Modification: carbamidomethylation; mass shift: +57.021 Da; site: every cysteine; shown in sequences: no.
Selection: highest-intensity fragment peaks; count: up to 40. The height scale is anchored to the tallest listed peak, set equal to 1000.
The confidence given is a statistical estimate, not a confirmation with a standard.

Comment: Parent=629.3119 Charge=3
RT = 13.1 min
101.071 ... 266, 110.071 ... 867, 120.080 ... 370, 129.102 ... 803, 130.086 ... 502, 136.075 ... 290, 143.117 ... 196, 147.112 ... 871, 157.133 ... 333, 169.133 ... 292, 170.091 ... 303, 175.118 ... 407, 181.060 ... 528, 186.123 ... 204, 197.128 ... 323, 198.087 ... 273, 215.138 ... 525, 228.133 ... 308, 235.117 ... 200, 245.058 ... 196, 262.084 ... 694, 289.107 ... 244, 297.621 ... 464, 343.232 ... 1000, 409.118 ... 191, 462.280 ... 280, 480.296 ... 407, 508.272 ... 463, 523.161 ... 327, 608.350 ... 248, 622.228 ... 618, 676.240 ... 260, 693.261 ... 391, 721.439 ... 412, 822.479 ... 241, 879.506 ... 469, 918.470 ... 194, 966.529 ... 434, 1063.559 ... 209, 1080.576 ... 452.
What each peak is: 101.07 (Imm-Q) | 110.07 (Imm-H) | 129.10 (y1-18) | 130.09 (y1-17) | 147.11 (y1) | 169.13 (int(PV-28)) | 197.13 (int(PV)) | 198.09 (b2-64) | 215.14 (int(TL)) | 228.13 (int(LN)) | 235.12 (int(HP)) | 245.06 (b2-17) | 262.08 (b2) | 343.23 (y3) | 409.12 (b3) | 462.28 (y4-18) | 480.30 (y4) | 523.16 (b4) | 608.35 (y5) | 622.23 (b5) | 676.24 (b6-17) | 693.26 (b6) | 721.44 (y6) | 822.48 (y7) | 879.51 (y8) | 966.53 (y9) | 1063.56 (y10-17) | 1080.58 (y10)
Leading candidate: NM(+15.99)M(+15.99)NVALNSGTLQHPVK, 0.99
Calculated monoisotopic mass: 1884.9186 Da | Precursor error: -2.5 ppm | Bond coverage: 14 of 16 | Precursor neutral mass: 1884.914 Da | Stretches of unproven order: N1-M2, P15-V16

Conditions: The digestion used trypsin. Precursors were fragmented using HCD; instrument: Q Exactive HF.